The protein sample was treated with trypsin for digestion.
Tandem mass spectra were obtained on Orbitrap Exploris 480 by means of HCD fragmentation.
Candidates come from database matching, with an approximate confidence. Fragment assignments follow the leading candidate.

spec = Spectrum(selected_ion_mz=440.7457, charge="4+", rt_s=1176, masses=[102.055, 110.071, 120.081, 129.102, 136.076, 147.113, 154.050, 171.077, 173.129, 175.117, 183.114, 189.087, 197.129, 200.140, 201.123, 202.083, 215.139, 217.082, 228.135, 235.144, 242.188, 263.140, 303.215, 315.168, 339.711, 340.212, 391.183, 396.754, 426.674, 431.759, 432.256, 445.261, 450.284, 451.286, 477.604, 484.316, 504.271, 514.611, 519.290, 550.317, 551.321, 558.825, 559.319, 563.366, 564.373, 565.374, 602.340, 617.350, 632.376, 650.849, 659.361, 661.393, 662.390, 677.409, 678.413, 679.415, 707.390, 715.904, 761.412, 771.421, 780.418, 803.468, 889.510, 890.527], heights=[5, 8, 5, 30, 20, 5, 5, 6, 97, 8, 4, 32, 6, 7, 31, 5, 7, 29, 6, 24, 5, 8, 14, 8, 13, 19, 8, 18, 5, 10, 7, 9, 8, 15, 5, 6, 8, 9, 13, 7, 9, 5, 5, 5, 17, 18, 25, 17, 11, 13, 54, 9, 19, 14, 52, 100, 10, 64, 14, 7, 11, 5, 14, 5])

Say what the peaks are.
y1 at 175.117; y2 at 303.215; y3 at 432.256; y4 at 519.290; y5 at 632.376; y6 at 761.412; y7 at 889.510; y7(2+) at 445.261; y9(2+) at 558.825; y10(2+) at 602.340; y11(2+) at 659.361; y12(2+) at 715.904; y12(3+) at 477.604; y13(2+) at 780.418; b2 at 201.123; y9-NH3(2+) at 550.317; y11-NH3(2+) at 650.849; y12-NH3(2+) at 707.390; y13-H2O(2+) at 771.421; b2-H2O at 183.114; a2 at 173.129; SE-CO internal at 189.087; LN-CO internal at 200.140; NS internal at 202.083; SE internal at 217.082; LN internal at 228.135; IK internal at 242.188; IKEL internal at 484.316; Imm-E at 102.055

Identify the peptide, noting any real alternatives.
ISELNSNIKELSEKR
Reliability: very strong
Other candidates: n/a
Probable co-eluting peptide: SLNLFRK (2+), giving y1 at 147.113; b3 at 315.168; y3 at 450.284; y4 at 563.366; y5 at 677.409